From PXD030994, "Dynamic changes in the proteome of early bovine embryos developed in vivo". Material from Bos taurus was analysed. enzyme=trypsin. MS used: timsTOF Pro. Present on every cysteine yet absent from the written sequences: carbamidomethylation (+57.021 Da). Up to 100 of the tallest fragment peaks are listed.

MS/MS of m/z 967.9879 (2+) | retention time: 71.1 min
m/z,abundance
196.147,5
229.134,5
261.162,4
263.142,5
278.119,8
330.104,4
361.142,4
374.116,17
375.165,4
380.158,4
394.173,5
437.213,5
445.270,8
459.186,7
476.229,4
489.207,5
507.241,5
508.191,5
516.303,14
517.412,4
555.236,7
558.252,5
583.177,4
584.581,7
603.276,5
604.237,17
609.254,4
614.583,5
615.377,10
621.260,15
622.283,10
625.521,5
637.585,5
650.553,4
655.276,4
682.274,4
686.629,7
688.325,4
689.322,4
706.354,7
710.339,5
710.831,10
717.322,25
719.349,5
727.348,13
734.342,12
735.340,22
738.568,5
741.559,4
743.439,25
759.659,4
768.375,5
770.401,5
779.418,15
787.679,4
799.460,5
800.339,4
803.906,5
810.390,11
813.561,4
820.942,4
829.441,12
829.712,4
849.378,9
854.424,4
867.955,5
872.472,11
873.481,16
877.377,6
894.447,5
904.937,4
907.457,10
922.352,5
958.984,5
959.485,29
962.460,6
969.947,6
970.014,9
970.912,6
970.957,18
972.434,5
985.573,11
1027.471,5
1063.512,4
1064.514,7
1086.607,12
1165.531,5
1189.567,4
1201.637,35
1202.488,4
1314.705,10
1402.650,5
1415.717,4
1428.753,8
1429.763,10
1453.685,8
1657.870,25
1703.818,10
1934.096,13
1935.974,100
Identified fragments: 445.270 y4; 615.377 y6 +VA; 743.439 y7 +Q; 872.472 y8 +E; 985.573 y9 +L; 1086.607 y10 +T; 1201.637 y11 +D; 1314.705 y12 +I; 1428.753 y13 +N; 1657.870 y15 +TQ; 829.441 y15^2+; 278.119 b2 +NY; 621.260 b5 +TQN; 734.342 b6 +I; 849.378 b7 +D; 1063.512 b9 +TL; 770.401 y14-17^2+; 820.942 y15-17^2+; 489.207 b4-18; 604.237 b5-17; 717.322 b6-17; 1402.650 b12-17; 958.984 prec-18^2+; 959.485 prec-17^2+; 1429.763 y13 M+1
Candidates:
1. NYTQNIDTLEQVAGIQK [confident]
Molecular formula: C83H135N23O30; Theoretical neutral mass: 1933.9745 Da; Explained intensity: 35%; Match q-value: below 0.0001; From protein: protein acetyllysine N-acetyltransferase (SIRT1, F1MQB8); Taxon: Bos taurus; Residues whose order the peaks leave open: N1-Y2, T3-Q4, V12-A13, G14-K17